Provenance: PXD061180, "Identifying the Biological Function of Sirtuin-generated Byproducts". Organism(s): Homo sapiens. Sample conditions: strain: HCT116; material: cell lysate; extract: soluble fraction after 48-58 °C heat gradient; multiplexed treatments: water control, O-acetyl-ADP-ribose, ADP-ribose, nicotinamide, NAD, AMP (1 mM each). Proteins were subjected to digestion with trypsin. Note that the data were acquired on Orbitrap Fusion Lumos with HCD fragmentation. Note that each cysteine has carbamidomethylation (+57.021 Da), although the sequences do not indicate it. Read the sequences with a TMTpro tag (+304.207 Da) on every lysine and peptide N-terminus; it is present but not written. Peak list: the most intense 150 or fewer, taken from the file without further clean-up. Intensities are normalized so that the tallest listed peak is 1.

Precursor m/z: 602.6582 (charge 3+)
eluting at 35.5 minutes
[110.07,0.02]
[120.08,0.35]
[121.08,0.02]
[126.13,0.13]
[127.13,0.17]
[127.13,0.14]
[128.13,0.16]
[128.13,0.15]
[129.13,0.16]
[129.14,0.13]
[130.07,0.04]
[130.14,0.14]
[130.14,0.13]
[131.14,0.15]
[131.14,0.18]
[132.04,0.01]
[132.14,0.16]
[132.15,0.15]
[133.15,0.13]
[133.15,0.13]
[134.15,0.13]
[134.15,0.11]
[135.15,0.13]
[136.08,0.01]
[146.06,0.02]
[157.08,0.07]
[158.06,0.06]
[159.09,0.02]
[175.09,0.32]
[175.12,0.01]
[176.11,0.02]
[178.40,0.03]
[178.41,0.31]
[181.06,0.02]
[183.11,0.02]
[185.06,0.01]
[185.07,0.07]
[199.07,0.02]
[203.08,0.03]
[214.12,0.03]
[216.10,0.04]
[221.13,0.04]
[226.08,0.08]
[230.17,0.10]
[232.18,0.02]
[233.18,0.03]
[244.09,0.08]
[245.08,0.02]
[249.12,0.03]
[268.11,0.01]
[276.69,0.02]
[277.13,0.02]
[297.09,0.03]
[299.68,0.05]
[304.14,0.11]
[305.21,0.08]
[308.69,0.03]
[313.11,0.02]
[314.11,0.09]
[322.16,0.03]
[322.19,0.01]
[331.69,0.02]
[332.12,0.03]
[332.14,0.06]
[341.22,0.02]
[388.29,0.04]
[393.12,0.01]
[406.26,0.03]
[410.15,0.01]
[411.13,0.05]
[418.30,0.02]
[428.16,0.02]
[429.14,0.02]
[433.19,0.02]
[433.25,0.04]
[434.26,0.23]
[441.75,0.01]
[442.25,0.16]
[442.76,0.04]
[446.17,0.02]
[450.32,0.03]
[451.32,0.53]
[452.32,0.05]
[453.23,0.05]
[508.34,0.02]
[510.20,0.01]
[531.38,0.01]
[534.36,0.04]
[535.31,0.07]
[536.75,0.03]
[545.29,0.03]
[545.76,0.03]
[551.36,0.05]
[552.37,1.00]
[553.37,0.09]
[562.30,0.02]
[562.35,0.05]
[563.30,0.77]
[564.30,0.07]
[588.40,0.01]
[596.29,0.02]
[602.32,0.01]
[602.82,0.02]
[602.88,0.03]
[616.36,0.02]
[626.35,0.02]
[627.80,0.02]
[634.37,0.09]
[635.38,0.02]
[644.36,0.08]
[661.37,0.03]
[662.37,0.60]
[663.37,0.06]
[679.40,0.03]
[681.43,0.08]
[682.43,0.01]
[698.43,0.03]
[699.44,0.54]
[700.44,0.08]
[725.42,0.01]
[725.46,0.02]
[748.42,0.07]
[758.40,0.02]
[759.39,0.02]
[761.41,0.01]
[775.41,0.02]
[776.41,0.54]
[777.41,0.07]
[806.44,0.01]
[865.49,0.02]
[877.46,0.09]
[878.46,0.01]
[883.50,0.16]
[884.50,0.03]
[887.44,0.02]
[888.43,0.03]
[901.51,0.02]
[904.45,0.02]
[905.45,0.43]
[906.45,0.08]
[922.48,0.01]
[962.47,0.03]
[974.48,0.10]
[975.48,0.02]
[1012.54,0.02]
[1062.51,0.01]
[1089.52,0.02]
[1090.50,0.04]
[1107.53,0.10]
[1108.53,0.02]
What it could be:
- EEVNEW[Oxidation]FTK (confidence 90%)
Modified residues: oxidation on W6; Formula: C70[13C]14H126N14[15N]4O25; Error: +1.9 ppm; Bonds covered: 8 of 8; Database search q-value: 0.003; Order not fixed by the main ion series: none
Ion assignments:
* 451.32 = y1
* 552.37 = y2
* 276.69 = y2^2
* 699.44 = y3
* 901.51 = y4
* 434.26 = b1
* 563.30 = b2
* 662.37 = b3
* 776.41 = b4
* 905.45 = b5
* 1107.53 = b6
* 534.36 = y2-H2O
* 681.43 = y3-H2O
* 341.22 = y3-H2O^2
* 883.50 = y4-H2O
* 442.25 = y4-H2O^2
* 1012.54 = y5-H2O
* 545.29 = b2-H2O
* 644.36 = b3-H2O
* 758.40 = b4-H2O
* 759.39 = b4-NH3
* 887.44 = b5-H2O
* 888.43 = b5-NH3
* 1089.52 = b6-H2O
* 1090.50 = b6-NH3
* 406.26 = a1
* 535.31 = a2
* 634.37 = a3
* 748.42 = a4
* 877.46 = a5
* 214.12 = int(VN)
* 216.10 = int(NE-CO)
* 221.13 = int(FT-CO)
* 226.08 = int(NE-H2O)
* 244.09 = int(NE)
* 249.12 = int(FT)
* 314.11 = int(EW[Oxidation]-H2O)
* 332.12 = int(EW[Oxidation])
* 428.16 = int(NEW[Oxidation]-H2O)
* 446.17 = int(NEW[Oxidation])
* 120.08 = imm(F)
* 159.09 = imm(W)
* 305.21 = cleaved tag
* 126.13 = reporter ion
* 127.13 = reporter ion
* 127.13 = reporter ion
* 128.13 = reporter ion
* 128.13 = reporter ion
* 129.13 = reporter ion
* 129.14 = reporter ion
* 130.14 = reporter ion
* 130.14 = reporter ion
* 131.14 = reporter ion
* 131.14 = reporter ion
* 132.14 = reporter ion
* 132.15 = reporter ion
* 133.15 = reporter ion
* 133.15 = reporter ion
* 134.15 = reporter ion
* 134.15 = reporter ion
* 135.15 = reporter ion
* 121.08 = imm(F) isotope
* 442.76 = y4-H2O^2 isotope
* 452.32 = y1 isotope
* 553.37 = y2 isotope
* 564.30 = b2 isotope
* 635.38 = a3 isotope
* 663.37 = b3 isotope
* 682.43 = y3-H2O isotope
* 700.44 = y3 isotope
* 777.41 = b4 isotope
* 878.46 = a5 isotope
* 884.50 = y4-H2O isotope
* 906.45 = b5 isotope
* 1108.53 = b6 isotope